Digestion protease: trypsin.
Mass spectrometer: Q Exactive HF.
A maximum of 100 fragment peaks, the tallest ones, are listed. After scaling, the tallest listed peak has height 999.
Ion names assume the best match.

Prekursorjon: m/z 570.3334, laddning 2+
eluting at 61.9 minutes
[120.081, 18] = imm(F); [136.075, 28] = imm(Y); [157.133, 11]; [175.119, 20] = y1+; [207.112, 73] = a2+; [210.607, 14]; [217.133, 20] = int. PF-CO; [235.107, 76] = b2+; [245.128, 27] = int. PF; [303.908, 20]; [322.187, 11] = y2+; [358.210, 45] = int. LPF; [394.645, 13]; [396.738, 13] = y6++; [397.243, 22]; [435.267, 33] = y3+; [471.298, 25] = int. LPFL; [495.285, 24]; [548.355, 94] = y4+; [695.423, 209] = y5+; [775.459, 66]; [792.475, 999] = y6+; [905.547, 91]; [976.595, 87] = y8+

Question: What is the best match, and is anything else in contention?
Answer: YALPFLLFR
Estimated confidence: secure, 99%

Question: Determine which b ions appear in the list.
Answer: b2.